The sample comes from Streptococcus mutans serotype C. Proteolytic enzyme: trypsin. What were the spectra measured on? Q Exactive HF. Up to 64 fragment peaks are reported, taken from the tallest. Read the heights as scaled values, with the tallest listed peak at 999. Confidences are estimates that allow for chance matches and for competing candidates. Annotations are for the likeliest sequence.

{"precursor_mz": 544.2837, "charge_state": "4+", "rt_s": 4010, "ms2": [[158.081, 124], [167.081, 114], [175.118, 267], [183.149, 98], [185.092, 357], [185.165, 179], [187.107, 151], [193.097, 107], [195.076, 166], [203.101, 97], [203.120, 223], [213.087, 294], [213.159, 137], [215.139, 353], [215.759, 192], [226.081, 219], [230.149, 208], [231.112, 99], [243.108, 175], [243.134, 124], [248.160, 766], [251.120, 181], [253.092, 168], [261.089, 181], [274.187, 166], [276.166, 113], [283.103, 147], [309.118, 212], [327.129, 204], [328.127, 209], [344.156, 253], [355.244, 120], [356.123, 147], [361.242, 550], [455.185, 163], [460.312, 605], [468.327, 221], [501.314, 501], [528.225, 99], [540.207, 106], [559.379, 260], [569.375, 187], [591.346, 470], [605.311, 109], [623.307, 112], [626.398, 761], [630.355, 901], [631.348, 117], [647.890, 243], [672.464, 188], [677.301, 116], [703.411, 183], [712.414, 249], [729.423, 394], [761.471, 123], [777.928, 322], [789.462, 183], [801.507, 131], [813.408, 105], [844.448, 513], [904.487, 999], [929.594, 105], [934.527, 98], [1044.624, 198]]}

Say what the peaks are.
a2 at 203.10 | b2-H2O at 213.09 | y2-H2O at 230.15 | y2 at 248.16 | b3-H2O at 327.13 | internal-TNQ at 344.16 | y3 at 361.24 | b4-H2O at 455.19 | y4 at 460.31 | y5 at 559.38 | y10^2 at 591.35 | y11^2 at 647.89 | y6 at 672.46 | y12-H2O^2 at 703.41 | y12^2 at 712.41 | y13^2 at 777.93 | y7 at 801.51 | y8 at 929.59 | y9 at 1044.62

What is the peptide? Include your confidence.
1) ETNQFMEIHDKELVVLTK [99%]

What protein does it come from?
Glutamine--fructose-6-phosphate aminotransferase [isomerizing] (glmS, Q8DTY0), residues 200 to 217.